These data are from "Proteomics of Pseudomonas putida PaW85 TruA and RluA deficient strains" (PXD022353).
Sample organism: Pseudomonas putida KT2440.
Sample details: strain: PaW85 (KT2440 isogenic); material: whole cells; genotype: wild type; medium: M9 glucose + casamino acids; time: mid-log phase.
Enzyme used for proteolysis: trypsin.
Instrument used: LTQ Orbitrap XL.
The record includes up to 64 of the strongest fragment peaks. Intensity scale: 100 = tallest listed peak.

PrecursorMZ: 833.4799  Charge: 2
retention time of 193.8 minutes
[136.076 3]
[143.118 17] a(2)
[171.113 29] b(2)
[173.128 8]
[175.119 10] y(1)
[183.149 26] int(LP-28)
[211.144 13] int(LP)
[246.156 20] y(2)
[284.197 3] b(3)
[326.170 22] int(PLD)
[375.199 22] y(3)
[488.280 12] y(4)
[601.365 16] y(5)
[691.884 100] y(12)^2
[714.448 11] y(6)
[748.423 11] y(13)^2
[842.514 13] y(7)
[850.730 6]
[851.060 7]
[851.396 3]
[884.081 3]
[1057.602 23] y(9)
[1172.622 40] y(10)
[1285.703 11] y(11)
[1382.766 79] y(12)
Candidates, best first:
1) GILPLDSQQILIEAR [99%]
Molecular formula: C74H128N20O23; Calculated monoisotopic mass: 1664.9461 Da; Mass error: -0.5 ppm; Backbone bonds with an ion: 12 of 14; Protein: Ribonucleoside-diphosphate reductase (nrdA, Q88NM8); Position in protein: 721-735; Species: Pseudomonas putida